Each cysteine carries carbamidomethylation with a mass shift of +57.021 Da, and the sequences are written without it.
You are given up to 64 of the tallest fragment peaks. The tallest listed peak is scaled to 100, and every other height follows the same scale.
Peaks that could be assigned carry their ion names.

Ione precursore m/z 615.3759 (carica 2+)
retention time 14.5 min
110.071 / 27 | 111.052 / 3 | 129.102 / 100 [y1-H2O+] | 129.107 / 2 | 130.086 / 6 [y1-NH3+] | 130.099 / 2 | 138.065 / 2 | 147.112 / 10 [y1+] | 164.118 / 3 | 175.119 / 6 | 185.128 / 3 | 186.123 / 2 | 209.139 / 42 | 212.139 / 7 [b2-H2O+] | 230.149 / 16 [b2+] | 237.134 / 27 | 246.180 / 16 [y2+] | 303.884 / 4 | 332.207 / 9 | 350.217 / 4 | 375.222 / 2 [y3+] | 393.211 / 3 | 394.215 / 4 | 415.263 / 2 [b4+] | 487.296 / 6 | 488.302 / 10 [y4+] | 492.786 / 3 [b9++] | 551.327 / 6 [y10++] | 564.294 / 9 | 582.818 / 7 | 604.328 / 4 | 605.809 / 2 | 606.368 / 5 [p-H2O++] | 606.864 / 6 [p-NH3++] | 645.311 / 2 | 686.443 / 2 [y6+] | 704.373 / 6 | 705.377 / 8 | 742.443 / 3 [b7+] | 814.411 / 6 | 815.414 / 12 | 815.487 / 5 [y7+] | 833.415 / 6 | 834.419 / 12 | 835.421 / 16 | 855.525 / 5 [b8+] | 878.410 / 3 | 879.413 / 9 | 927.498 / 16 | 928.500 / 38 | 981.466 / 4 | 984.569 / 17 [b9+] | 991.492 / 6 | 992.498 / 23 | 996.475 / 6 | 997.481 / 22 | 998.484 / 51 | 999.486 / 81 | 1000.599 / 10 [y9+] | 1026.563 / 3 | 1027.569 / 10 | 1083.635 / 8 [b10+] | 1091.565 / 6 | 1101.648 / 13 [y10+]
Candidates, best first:
1. KTGKEVVLEVK [near certain, 99%]
PTMs: none | Share of listed intensity explained: 33% | Backbone bonds with an ion: 8 of 10 | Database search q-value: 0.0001 | From protein: Alpha-1-syntrophin (SNTA1, Q13424) | Neutral mass: 1228.737 Da

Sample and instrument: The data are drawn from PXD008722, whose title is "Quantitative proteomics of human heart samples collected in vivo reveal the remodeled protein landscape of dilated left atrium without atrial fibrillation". This one is from Homo sapiens. Conditions of this sample: material: right atrium biopsy; clinical group: mitral valve regurgitation; fraction: 12. Proteins were cut into peptides with trypsin. Instrument: Q Exactive, HCD.